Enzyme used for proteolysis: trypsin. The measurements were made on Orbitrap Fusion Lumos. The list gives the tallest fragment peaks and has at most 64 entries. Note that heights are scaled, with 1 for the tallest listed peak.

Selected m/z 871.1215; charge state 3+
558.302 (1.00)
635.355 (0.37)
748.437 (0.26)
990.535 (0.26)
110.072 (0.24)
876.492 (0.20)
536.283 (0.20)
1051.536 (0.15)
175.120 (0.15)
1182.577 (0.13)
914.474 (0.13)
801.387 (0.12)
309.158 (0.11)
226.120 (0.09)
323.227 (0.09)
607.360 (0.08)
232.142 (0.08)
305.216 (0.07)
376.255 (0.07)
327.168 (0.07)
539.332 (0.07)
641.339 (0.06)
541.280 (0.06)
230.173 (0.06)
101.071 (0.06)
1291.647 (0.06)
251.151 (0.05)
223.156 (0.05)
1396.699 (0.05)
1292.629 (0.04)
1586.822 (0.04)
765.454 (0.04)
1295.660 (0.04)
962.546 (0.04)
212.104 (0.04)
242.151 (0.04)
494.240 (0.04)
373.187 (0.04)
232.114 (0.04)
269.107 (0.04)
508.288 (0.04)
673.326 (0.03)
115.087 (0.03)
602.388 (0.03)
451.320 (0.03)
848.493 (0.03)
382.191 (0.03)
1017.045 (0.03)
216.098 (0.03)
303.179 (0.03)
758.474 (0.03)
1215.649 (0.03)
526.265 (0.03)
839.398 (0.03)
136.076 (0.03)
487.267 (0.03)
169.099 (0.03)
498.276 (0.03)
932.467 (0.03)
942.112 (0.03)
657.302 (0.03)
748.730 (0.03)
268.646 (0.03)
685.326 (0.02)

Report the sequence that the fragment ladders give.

The precursor sits at m/z 871.1215 with charge 3+, so the neutral mass is 2610.343 Da.

y series, C-terminal end first, starting from the mass of water plus a proton (19.018):
y1 175.120: +156.102 = R
y2 303.179: +128.059 = Q
y(n) 558.302: +255.123 = a gap (residues unknown)
y(n) 673.326: +115.024 = D
y(n) 801.387: +128.061 = Q
y(n) 914.474: +113.087 = L/I
y(n) 1051.536: +137.062 = H
y(n) 1182.577: +131.041 = M
y(n) 1295.660: +113.083 = L/I
y(n) 1396.699: +101.039 = T
Remainder from the last y ion to MH+: 1214.65 = a gap (residues unknown)

b series (read from the N-terminus; start 1.007, a proton):
b1 376.255: +375.248 = A with the terminal +304.21
b2 536.283: +160.028 = C(+57.02)
b3 635.355: +99.072 = V
b4 748.437: +113.082 = L/I
b5 876.492: +128.055 = Q
b6 990.535: +114.043 = N
b8 1215.649: +225.114 = tentatively P + Q, order unknown

These steps get as far as (tmtpro)-AC(cam)VLQN[225.114 Da]TLMHLQD[255.123 Da]QR, leaving the gaps open. L stands for leucine or isoleucine, which have the same mass.

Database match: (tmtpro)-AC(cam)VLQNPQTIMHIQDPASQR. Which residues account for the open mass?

PQ weighs 225.111, for the gap of 225.114.
PAS weighs 255.122, for the gap of 255.123.
The peptide's calculated mass is 2610.333 Da.

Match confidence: 0.99
Ion assignments:
101.071,imm. Q
110.072,imm. H
169.099,PA internal
175.120,y1
212.104,NP internal
216.098,SQ internal
223.156,HI-CO internal
226.120,PQ internal
242.151,LQ internal
251.151,HI internal
269.107,MH internal
303.179,y2
305.216,cleaved tag
309.158,PQT-H2O internal
327.168,PQT internal
373.187,y3-NH3
376.255,b1
382.191,IMH internal
494.240,HIQD internal
508.288,a2
526.265,y9(2+)
536.283,b2
541.280,y5-NH3
558.302,y5
607.360,a3
635.355,b3
673.326,y6
748.437,b4
801.387,y7
876.492,b5
914.474,y8
932.467,y16(2+)
962.546,a6
990.535,b6
1051.536,y9
1182.577,y10
1215.649,b8
1295.660,y11
1396.699,y12